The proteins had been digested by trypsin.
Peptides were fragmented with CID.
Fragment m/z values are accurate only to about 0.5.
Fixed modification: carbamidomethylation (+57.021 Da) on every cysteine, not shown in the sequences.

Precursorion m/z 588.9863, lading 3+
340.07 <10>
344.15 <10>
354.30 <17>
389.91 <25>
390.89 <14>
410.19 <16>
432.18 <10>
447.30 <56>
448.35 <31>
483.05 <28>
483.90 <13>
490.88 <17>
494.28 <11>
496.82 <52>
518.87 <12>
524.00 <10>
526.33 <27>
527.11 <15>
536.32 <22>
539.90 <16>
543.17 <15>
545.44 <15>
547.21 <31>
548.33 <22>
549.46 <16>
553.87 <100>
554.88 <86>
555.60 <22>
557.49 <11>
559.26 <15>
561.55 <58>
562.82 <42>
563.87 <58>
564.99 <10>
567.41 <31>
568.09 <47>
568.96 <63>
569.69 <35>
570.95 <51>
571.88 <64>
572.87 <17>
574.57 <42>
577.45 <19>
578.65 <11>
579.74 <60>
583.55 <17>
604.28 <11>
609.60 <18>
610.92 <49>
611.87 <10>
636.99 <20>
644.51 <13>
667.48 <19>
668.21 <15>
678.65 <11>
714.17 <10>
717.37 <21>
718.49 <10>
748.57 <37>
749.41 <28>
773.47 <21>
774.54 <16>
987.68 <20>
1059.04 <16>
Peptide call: RPGVHCADVEVIATLK
Match confidence: very high
Monoisotopic mass: 1763.9352 Da | Cleavages seen: 9 of 15 | Termini: one end was not made by the enzyme | Order not fixed by the main ion series: R1-V4, A13-K16
Peak annotations:
340.07 <10> unassigned
344.15 <10> unassigned
354.30 <17> b6(2+)
389.91 <25> b7(2+)
390.89 <14> unassigned
410.19 <16> b4
432.18 <10> y4
447.30 <56> b8(2+)
448.35 <31> unassigned
483.05 <28> unassigned
483.90 <13> unassigned
490.88 <17> unassigned
494.28 <11> y9(2+)
496.82 <52> b9(2+)
518.87 <12> unassigned
524.00 <10> unassigned
526.33 <27> unassigned
527.11 <15> unassigned
536.32 <22> unassigned
539.90 <16> unassigned
543.17 <15> unassigned
545.44 <15> y5
547.21 <31> b5
548.33 <22> unassigned
549.46 <16> unassigned
553.87 <100> unassigned
554.88 <86> unassigned
555.60 <22> unassigned
557.49 <11> unassigned
559.26 <15> unassigned
561.55 <58> b10(2+)
562.82 <42> unassigned
563.87 <58> unassigned
564.99 <10> unassigned
567.41 <31> unassigned
568.09 <47> unassigned
568.96 <63> unassigned
569.69 <35> unassigned
570.95 <51> unassigned
571.88 <64> unassigned
572.87 <17> unassigned
574.57 <42> unassigned
577.45 <19> unassigned
578.65 <11> unassigned
579.74 <60> unassigned
583.55 <17> unassigned
604.28 <11> unassigned
609.60 <18> unassigned
610.92 <49> b11(2+)
611.87 <10> unassigned
636.99 <20> unassigned
644.51 <13> y6
667.48 <19> b12(2+)
668.21 <15> unassigned
678.65 <11> y12(2+)
714.17 <10> unassigned
717.37 <21> unassigned
718.49 <10> unassigned
748.57 <37> unassigned
749.41 <28> unassigned
773.47 <21> y7
774.54 <16> unassigned
987.68 <20> y9
1059.04 <16> unassigned